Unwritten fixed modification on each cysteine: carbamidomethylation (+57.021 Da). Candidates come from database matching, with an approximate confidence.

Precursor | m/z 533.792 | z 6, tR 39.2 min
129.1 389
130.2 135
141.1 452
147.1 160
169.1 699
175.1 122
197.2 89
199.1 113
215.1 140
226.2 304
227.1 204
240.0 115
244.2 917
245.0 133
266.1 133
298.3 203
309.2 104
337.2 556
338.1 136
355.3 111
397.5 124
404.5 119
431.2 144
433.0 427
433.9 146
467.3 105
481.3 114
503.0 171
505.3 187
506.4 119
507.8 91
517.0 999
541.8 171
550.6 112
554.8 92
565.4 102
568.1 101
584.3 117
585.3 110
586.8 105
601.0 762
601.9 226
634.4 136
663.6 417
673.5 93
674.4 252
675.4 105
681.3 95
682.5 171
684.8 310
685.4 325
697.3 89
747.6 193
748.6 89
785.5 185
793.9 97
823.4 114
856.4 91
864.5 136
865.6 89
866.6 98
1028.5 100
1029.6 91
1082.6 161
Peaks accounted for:
y1+: 147.1
y2+: 244.2
y6+: 674.4
y9+: 1028.5
y10++: 550.6
y12++: 663.6
y14++: 747.6
y16+++: 554.8
b8++: 397.5
b9+: 864.5
b9++: 433.0
b10++: 481.3
b11++: 517.0
b12++: 565.4
b13++: 601.0
b15++: 684.8
y1-H2O+: 129.1
y2-H2O+: 226.2
y7-H2O+: 785.5
y10-NH3+: 1082.6
y6+ isotope: 675.4
b9+ isotope: 865.6
Hits:
1) KEAAKPAPAPAPAPAPAPAPAPEAPKEPAFDPK (confident)
Modified residues: none; Formula: C148H229N37O42; Matched intensity: 49%; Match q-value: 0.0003; Precursor neutral mass: 3196.708 Da

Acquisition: The sample under study is from Homo sapiens. Sample details: material: endomyocardial biopsy, amyloid-rich microdissected area; clinical group: cardiac amyloidosis; extract: S-Trap tryptic digest. Digestion was done with trypsin. The fragmentation method was HCD, and the measurements were made on Orbitrap Fusion. Fragment tolerance: 0.5 m/z.